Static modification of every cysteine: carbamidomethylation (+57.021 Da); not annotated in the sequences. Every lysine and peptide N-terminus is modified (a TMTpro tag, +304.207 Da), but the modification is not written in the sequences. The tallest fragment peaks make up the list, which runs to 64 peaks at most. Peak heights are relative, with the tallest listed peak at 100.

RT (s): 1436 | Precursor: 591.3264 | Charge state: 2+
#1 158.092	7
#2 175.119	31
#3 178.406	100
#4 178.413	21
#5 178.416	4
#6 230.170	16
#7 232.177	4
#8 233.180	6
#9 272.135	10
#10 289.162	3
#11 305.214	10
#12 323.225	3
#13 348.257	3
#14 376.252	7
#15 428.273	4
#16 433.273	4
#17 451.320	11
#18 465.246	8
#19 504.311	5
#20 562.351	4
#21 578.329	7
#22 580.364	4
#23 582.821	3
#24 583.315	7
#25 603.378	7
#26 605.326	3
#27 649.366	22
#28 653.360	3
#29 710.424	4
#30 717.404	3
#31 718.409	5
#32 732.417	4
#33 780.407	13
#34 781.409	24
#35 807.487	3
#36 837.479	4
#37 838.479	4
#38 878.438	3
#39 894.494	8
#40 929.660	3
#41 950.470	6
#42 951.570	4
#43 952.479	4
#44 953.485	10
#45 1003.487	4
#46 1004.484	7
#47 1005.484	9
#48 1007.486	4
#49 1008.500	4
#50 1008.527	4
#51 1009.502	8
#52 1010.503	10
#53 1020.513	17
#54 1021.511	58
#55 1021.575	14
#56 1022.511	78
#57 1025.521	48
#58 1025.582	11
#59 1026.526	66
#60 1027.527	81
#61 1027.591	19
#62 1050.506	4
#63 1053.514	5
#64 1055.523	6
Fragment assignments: y1-NH3 (158.092); y1 (175.119); y2-NH3 (272.135); y2 (289.162); whole tag (305.214); b1 (465.246); b2 (578.329); b3 (649.366); y6 (717.404); b4 (780.407)
Best candidate: CLAMINR
Estimated probability: 90%
Formula: C43[13C]7H89N13[15N]2O13S2
Theoretical neutral mass: 1180.6381 Da
Precursor error: +0.1 ppm
Intensity explained: 13%
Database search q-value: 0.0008
Protein: Elongator complex protein 2 (ELP2, Q6IA86)
Organism: Homo sapiens
Observed mass: 1180.638 Da

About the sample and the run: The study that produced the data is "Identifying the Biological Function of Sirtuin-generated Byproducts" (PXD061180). Sample species: Homo sapiens. Experimental condition: strain: HCT116; material: cell lysate; extract: soluble fraction after 48-58 °C heat gradient; multiplexed treatments: water control, O-acetyl-ADP-ribose, ADP-ribose, nicotinamide, NAD, AMP (1 mM each). Enzymatic digestion was performed using trypsin. Run on Orbitrap Fusion Lumos, fragmented with HCD.